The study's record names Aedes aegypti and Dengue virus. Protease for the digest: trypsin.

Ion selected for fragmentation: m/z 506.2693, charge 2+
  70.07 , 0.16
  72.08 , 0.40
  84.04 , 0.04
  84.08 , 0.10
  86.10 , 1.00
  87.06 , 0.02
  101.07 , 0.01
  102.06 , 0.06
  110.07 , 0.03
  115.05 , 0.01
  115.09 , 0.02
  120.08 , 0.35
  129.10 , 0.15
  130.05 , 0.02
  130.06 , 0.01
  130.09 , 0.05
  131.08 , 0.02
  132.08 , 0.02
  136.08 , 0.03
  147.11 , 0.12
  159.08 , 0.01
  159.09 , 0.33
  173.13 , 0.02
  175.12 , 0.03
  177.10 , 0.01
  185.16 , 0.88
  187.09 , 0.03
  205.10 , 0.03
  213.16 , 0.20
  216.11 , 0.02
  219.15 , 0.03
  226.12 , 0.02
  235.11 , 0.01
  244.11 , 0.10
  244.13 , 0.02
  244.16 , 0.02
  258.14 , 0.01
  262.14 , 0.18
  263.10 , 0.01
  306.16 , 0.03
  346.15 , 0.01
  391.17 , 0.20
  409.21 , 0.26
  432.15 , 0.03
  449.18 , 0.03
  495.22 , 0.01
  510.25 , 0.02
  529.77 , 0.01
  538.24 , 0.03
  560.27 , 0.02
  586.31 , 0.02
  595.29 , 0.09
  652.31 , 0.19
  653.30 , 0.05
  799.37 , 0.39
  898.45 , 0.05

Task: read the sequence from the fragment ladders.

Precursor m/z 506.2693, charge 2+, neutral mass 1010.524 Da.

Start at 19.018 (water plus a proton) and follow the y series from the C-terminus:
y1 147.11: +128.09 = K
y2 262.14: +115.03 = D
y3 409.21: +147.07 = F
y4 595.29: +186.08 = W
y5 652.31: +57.02 = G
y6 799.37: +147.06 = F
y7 898.45: +99.08 = V
The whole peptide (MH+) lies 113.08 above the last y ion, matching L/I

The match is the peptide LVFGWFDK. Its calculated mass is 1010.523 Da. The ladders do not distinguish L from I.

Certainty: 0.99
Labelled peaks: 72.08 [imm. V], 84.08 [imm. K-NH3], 86.10 [imm. L/I], 120.08 [imm. F], 129.10 [y1-H2O], 130.09 [y1-NH3], 147.11 [y1], 159.09 [imm. W], 177.10 [FG-CO internal], 185.16 [a2], 205.10 [FG internal], 213.16 [b2], 216.11 [GW-CO internal], 235.11 [FD-CO internal], 244.11 [GW internal], 244.13 [y2-H2O], 262.14 [y2], 263.10 [FD internal], 391.17 [FGW internal], 409.21 [y3], 449.18 [WFD internal], 538.24 [FGWF internal], 595.29 [y4], 652.31 [y5], 799.37 [y6], 898.45 [y7]